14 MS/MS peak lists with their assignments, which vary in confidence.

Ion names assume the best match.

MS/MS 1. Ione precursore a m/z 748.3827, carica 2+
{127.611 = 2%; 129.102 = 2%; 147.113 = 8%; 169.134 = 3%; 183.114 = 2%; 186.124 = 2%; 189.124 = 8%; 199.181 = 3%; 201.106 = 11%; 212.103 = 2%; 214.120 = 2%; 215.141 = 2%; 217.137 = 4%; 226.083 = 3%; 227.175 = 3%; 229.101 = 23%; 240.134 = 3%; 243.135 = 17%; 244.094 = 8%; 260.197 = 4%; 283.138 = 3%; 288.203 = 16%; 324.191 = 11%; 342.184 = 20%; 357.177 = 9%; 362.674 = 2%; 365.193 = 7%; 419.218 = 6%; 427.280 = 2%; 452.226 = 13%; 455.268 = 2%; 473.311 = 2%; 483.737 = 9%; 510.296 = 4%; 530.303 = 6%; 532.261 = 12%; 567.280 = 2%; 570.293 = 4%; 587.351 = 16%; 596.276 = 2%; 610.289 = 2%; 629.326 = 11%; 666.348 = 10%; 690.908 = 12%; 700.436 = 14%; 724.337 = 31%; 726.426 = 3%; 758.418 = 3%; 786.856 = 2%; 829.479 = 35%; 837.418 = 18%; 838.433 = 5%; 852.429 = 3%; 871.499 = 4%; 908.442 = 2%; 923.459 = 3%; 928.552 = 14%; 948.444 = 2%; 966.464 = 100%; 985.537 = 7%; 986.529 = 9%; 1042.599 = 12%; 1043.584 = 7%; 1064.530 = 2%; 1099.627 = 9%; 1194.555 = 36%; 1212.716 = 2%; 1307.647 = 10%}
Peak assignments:
189.124 → y2
199.181 → int(LI-CO)
201.106 → int(PM-CO)
215.141 → int(LE-CO)
227.175 → int(LI)
229.101 → int(PM)
243.135 → int(LE)
342.184 → int(PML)
362.674 → b7++
365.193 → b3
419.218 → b8++
452.226 → b4
455.268 → int(PMLI)
483.737 → b9++
530.303 → y5
532.261 → b10++
596.276 → b6
724.337 → b7
837.418 → b8
948.444 → b9-H2O
966.464 → b9
1194.555 → b11
1307.647 → b12
Sequence: [Carbamyl]-ALHSSGQLEPMLIG [85%]
Formula: C64H106N18O21S

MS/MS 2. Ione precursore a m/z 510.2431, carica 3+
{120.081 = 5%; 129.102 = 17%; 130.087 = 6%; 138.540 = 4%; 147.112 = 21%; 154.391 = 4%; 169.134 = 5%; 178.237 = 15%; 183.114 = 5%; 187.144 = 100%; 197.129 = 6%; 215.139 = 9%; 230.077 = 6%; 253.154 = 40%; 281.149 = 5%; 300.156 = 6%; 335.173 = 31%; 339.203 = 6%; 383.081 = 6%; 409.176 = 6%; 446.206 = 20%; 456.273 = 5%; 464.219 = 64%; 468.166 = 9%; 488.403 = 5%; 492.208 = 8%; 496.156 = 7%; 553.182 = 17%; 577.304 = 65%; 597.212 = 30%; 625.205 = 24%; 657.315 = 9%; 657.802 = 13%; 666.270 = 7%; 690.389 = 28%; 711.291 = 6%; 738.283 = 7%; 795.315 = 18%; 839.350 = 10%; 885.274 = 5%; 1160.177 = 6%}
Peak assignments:
129.102 → y1-H2O
130.087 → y1-NH3
147.112 → y1
187.144 → a2
197.129 → b2-H2O
215.139 → b2
300.156 → int(IEG)
335.173 → y3
383.081 → int(ND[Cation:Al]E)
446.206 → y4-H2O
464.219 → y4
468.166 → b4
577.304 → y5
597.212 → b5
657.802 → y11++
690.389 → y6
839.350 → b7
Sequence: TLNDELEIIEGMK with an aluminium ion in place of three protons (+23.958 Da) (unlocalised) [90%]

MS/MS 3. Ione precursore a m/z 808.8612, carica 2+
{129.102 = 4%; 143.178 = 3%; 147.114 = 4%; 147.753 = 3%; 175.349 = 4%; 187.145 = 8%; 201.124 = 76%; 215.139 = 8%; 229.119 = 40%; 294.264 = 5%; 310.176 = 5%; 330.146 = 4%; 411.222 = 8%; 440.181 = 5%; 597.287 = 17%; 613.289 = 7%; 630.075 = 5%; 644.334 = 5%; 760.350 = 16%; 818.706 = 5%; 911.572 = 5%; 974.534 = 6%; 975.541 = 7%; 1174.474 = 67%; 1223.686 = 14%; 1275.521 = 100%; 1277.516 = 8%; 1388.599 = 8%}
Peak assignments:
129.102 → y1-H2O
147.114 → y1
187.145 → int(IT-CO)
201.124 → a2
215.139 → int(IT)
229.119 → b2
310.176 → y2
411.222 → y3
597.287 → b6
613.289 → y5
760.350 → y6
1174.474 → y10
1275.521 → y11
1388.599 → y12
Sequence: DIITGD[Dehydrated]EMFSDTYK [75%] or DIITGDE[Dehydrated]MFSDTYK [15%]
Same sequence; the site is what is uncertain.

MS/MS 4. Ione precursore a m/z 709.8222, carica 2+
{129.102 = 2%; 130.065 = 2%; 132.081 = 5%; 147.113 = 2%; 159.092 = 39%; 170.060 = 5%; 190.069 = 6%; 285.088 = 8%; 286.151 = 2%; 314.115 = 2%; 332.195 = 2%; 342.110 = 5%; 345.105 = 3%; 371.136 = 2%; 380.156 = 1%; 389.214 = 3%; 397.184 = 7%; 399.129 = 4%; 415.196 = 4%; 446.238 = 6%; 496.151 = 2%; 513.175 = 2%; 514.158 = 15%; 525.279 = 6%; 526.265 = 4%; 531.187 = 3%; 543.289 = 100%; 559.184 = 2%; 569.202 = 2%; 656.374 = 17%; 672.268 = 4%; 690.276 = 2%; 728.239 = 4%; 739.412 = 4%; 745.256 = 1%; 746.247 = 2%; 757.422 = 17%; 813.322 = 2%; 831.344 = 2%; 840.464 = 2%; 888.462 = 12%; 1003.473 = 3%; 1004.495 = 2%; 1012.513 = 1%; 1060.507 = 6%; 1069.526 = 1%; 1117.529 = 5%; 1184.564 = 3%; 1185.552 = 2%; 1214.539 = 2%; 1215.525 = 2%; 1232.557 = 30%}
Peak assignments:
129.102 → y1-H2O
147.113 → y1
159.092 → imm W
285.088 → b2-NH3
332.195 → y3
342.110 → b3-NH3
345.105 → int(N[Deamidated]GGD)
389.214 → y4
397.184 → int(PGGGQ)
399.129 → b4-NH3
446.238 → y5
513.175 → b5-H2O
514.158 → b5-NH3
526.265 → y6-NH3
531.187 → b5
543.289 → y6
656.374 → y7
739.412 → y8-H2O
745.256 → b7-H2O
746.247 → b7-NH3
757.422 → y8
888.462 → y9
1003.473 → y10
1060.507 → y11
1117.529 → y12
1214.539 → y13-H2O
1215.525 → y13-NH3
1232.557 → y13
Sequence: WN[Deamidated]GGDMTLPGGGQK [99%]
Formula: C60H91N17O21S

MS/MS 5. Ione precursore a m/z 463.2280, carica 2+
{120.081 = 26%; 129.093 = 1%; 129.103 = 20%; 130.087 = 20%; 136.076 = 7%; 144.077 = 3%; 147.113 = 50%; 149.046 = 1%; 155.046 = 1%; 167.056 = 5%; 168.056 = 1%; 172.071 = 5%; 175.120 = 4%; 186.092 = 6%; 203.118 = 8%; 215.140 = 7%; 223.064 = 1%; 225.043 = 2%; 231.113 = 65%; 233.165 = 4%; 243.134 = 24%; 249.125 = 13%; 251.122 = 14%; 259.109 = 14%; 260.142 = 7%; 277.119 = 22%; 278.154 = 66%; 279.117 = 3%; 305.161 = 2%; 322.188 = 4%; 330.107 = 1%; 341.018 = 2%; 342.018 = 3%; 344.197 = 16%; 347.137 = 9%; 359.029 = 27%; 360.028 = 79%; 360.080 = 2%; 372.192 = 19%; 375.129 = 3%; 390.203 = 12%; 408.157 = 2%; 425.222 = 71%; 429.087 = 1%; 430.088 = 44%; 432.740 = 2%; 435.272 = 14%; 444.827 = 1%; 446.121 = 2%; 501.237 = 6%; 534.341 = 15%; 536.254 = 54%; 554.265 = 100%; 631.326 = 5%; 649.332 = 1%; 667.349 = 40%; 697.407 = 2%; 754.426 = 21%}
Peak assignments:
120.081 → imm F
129.103 → y1-H2O
130.087 → y1-NH3
147.113 → y1
215.140 → int(IE-CO)
231.113 → a2
243.134 → int(IE)
249.125 → int(EF-CO)
251.122 → int(FM-CO)
259.109 → b2
260.142 → y2-H2O
277.119 → int(EF)
278.154 → y2
279.117 → int(FM)
344.197 → a3
372.192 → b3
390.203 → int(FIE)
408.157 → int(EFM)
425.222 → y3
501.237 → b4
536.254 → y4-H2O
554.265 → y4
649.332 → y5-H2O
667.349 → y5
Sequence: [Glu->pyro-Glu]-EFIEFMK [75%]

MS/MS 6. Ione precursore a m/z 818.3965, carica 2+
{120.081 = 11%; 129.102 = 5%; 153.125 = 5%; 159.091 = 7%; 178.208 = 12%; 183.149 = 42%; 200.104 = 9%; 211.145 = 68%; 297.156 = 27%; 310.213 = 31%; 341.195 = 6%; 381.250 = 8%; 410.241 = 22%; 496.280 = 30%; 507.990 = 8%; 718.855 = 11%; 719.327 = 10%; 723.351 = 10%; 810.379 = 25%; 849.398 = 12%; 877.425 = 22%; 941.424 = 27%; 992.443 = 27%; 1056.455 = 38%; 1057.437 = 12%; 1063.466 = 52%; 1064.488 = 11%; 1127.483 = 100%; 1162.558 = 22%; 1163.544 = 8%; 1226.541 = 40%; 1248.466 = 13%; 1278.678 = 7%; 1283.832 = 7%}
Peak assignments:
183.149 → int(PL-CO)
200.104 → b2
211.145 → int(PL)
297.156 → b3
310.213 → int(VPL)
381.250 → int(PLVA)
410.241 → b4
496.280 → int(PLVAD)
718.855 → y13++
723.351 → y6
810.379 → y7
877.425 → y8-CH4SO
941.424 → y8
992.443 → y9-CH4SO
1056.455 → y9
1127.483 → y10
1162.558 → y11-CH4SO
1226.541 → y11
Sequence: [Carbamyl]-GVPLVADMSSNIM[Oxidation]SR [80%]

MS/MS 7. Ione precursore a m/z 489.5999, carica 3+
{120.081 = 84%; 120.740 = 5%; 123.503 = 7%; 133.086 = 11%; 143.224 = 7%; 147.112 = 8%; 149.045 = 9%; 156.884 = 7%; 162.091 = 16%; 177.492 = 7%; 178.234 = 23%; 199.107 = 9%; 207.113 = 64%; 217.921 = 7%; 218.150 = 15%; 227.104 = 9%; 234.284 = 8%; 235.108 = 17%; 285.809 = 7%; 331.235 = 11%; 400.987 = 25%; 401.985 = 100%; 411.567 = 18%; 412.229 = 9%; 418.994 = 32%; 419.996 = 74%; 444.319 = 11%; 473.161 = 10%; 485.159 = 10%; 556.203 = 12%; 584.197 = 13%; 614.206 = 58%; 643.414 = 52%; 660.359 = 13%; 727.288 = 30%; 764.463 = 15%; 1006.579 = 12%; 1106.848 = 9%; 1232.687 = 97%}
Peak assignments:
120.081 → imm F
147.112 → y1
199.107 → int(PE-CO)
207.113 → a2
218.150 → y2
227.104 → int(PE)
235.108 → b2
331.235 → y3
411.567 → y11+++
444.319 → y4
643.414 → y6
660.359 → y12++
1006.579 → y9
1232.687 → y11
Sequence: FSPEELVAQLLAK with a sodium ion in place of a proton (+21.982 Da) (unlocalised) [90%]

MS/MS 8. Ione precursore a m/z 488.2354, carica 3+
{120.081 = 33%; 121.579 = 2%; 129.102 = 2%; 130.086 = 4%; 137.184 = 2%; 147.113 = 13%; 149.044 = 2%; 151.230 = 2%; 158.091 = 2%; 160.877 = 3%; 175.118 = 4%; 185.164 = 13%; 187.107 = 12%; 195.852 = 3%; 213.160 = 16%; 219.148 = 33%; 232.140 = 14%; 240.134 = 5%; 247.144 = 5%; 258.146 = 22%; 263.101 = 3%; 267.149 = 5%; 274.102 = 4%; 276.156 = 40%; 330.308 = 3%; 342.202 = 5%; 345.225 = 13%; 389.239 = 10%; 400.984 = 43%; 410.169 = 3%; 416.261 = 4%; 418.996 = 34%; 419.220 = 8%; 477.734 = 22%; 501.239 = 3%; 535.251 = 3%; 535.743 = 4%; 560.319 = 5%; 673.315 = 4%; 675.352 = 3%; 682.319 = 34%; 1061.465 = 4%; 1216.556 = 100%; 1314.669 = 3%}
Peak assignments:
120.081 → imm F
158.091 → y1-NH3
175.118 → y1
187.107 → int(VS)
219.148 → a2
232.140 → y2
240.134 → int(VSA-H2O)
247.144 → b2
258.146 → int(VSA)
263.101 → int(FD)
345.225 → y3
410.169 → int(FFD)
416.261 → y4
477.734 → y10++
535.251 → y11++
560.319 → y6
673.315 → y13-H2O++
682.319 → y13++
1216.556 → y12
Sequence: VFFDVSADGSALGR with a sodium ion in place of a proton (+21.982 Da) (unlocalised) [90%]

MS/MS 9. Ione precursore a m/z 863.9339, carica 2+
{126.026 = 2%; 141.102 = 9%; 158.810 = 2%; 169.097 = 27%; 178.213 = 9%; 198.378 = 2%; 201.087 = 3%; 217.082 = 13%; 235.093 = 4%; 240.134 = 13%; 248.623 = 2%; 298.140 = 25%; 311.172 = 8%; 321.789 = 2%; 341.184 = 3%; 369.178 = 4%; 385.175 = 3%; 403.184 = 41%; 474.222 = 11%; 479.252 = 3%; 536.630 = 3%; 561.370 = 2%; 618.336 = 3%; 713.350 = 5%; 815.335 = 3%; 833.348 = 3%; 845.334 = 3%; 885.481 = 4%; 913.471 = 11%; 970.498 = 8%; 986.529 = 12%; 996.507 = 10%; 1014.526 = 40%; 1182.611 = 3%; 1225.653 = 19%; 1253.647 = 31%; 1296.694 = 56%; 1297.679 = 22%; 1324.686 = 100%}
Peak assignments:
141.102 → int(PA-CO)
169.097 → int(PA)
201.087 → int(EA)
217.082 → y2-H2O
235.093 → y2
240.134 → int(PAA)
298.140 → int(PAQ[Deamidated])
311.172 → int(PAAA)
341.184 → int(ATPA)
369.178 → int(APAQ[Deamidated])
385.175 → y4-H2O
403.184 → y4
474.222 → y5
713.350 → y8
885.481 → a9
913.471 → b9
986.529 → a10
996.507 → b10-H2O
1014.526 → b10
1182.611 → b12
1225.653 → a13
1253.647 → b13
1296.694 → a14
1324.686 → b14
Sequence: IREEAAATATPAAAPAQ[Deamidated]S [90%]
Formula: C72H119N21O28

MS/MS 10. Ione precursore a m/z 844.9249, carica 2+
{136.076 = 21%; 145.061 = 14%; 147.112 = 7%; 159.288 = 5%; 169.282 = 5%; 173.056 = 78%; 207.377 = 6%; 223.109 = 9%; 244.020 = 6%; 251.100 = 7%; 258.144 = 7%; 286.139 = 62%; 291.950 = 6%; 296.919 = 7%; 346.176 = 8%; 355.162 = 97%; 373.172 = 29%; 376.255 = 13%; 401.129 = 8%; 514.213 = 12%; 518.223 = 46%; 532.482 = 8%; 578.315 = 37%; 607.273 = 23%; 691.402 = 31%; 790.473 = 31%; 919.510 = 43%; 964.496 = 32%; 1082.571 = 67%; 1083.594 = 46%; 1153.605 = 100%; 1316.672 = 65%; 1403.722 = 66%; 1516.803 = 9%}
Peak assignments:
136.076 → imm Y
145.061 → a1
147.112 → y1
173.056 → b1
258.144 → a2
286.139 → b2
355.162 → b3-H2O
373.172 → b3
376.255 → y3
518.223 → b4-H2O
578.315 → y5
607.273 → b5
691.402 → y6
790.473 → y7
919.510 → y8
1082.571 → y9
1153.605 → y10
1316.672 → y11
1403.722 → y12
1516.803 → y13
Sequence: [Carbamyl]-EISYAYEVLSDTKK [90%]
Formula: C75H117N17O27

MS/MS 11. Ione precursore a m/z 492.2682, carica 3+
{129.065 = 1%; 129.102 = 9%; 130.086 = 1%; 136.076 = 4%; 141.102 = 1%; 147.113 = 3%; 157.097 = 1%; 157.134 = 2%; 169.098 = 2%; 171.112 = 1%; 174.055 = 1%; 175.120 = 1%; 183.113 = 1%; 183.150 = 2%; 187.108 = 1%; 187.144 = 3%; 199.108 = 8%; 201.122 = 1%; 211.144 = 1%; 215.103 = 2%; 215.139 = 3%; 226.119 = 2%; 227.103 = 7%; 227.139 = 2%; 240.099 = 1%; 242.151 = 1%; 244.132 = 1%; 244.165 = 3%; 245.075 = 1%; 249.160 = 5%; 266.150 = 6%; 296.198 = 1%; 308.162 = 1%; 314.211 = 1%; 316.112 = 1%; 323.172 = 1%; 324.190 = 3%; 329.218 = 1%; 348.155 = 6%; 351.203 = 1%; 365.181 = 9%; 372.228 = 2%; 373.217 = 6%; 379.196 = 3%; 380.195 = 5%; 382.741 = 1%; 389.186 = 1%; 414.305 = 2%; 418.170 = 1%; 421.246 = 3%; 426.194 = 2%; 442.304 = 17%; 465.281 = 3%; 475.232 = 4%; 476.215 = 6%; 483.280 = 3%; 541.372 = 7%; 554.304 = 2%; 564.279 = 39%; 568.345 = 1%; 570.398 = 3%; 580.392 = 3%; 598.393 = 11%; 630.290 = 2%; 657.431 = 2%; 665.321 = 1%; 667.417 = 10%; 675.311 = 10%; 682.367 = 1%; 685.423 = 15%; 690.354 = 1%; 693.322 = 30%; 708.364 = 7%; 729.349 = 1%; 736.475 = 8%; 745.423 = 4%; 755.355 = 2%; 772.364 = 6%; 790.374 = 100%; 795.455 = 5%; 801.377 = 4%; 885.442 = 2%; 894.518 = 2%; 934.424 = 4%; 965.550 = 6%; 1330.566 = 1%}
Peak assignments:
129.102 → y1-H2O
130.086 → y1-NH3
147.113 → y1
157.097 → int(VG)
183.113 → int(VT-H2O)
187.144 → int(TI-CO)
199.108 → int(PE-CO)
201.122 → int(VT)
211.144 → b2-NH3
215.139 → int(TI)
227.103 → int(PE)
329.218 → b3
348.155 → y2-NH3
365.181 → y2
382.741 → b8-H2O++
414.305 → a4
418.170 → int(AQW[Dioxidation])
442.304 → b4
475.232 → y3-H2O
476.215 → y3-NH3
541.372 → b5
564.279 → y4
570.398 → a6
598.393 → b6
657.431 → a7
667.417 → b7-H2O
675.311 → y5-H2O
685.423 → b7
693.322 → y5
772.364 → y6-H2O
790.374 → y6
934.424 → y8
Sequence: KVTIVGSPEAQW[Dioxidation]K [90%]
Formula: C66H107N17O21

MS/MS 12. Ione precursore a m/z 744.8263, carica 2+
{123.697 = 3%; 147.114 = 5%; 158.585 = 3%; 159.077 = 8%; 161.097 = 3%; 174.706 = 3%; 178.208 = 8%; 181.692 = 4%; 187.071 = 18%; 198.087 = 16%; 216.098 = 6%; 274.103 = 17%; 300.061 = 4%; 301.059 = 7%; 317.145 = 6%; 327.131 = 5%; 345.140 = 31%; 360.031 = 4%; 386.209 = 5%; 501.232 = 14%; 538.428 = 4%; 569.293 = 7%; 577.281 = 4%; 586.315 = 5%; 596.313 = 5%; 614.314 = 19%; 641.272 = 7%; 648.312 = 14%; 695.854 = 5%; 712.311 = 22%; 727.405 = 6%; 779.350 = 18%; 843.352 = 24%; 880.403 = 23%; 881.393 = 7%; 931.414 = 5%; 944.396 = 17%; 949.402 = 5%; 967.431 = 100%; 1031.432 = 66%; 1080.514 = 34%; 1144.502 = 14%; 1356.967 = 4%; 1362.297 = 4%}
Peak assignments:
159.077 → b2
198.087 → b3-H2O
216.098 → b3
274.103 → int(SGE)
317.145 → a4
327.131 → b4-H2O
345.140 → b4
641.272 → y4
648.312 → y5-CH4SO
712.311 → y5
779.350 → y6-CH4SO
843.352 → y6
880.403 → y7-CH4SO
931.414 → b10-H2O
944.396 → y7
967.431 → y8-CH4SO
1031.432 → y8
1080.514 → y9-CH4SO
1144.502 → y9
Sequence: ASGEISTMATW[Dioxidation]M[Oxidation]R [85%]
Formula: C60H97N17O23S2

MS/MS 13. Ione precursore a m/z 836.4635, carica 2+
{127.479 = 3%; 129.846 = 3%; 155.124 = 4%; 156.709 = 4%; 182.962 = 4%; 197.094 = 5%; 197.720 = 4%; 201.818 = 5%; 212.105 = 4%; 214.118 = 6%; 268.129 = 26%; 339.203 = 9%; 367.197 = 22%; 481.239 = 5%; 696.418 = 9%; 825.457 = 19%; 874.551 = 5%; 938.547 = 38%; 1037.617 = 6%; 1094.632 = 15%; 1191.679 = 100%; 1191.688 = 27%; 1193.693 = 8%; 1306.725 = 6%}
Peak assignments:
197.094 → b2
212.105 → int(NP)
214.118 → int(VN)
268.129 → b3
339.203 → a4
367.197 → b4
481.239 → b5
696.418 → y6
825.457 → y7
938.547 → y8
1037.617 → y9
1094.632 → y10
1191.688 → y11
Sequence: VN[Ammonia-loss]AVNPGVIETGIHLR [65%]

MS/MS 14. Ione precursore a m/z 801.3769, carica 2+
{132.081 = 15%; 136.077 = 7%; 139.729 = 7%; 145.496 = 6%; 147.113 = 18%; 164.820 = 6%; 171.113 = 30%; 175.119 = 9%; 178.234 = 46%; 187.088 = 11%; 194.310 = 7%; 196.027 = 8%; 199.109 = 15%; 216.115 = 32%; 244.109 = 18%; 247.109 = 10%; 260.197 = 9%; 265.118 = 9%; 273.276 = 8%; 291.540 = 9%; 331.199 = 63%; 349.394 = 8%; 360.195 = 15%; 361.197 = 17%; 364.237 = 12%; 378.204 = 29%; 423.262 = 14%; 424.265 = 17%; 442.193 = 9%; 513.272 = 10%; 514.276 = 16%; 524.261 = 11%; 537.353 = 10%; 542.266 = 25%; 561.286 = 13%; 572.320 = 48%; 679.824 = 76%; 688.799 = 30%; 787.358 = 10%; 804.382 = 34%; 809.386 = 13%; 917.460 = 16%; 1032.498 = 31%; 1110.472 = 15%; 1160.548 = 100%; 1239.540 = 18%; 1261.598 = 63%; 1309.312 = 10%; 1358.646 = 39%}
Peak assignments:
147.113 → y1
171.113 → int(PT-CO)
199.109 → int(PT)
216.115 → a2
244.109 → b2
331.199 → y3
442.193 → int(PTGAD)
561.286 → y5
679.824 → y13++
787.358 → y7-NH3
804.382 → y7
917.460 → y8
1032.498 → y9
1160.548 → y11
1261.598 → y12
1358.646 → y13
Sequence: GWPTGADIQN[Deamidated]TEPSK [95%]
Formula: C69H104N18O26

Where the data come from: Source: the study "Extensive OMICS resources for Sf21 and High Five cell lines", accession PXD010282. The study covers Spodoptera frugiperda and Trichoplusia ni. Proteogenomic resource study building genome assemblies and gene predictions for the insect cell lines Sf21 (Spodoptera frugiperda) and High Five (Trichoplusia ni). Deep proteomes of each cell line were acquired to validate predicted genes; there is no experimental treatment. The digest was prepared with trypsin. Where isotope peaks gave a fragment's charge, it was converted to its singly charged m/z.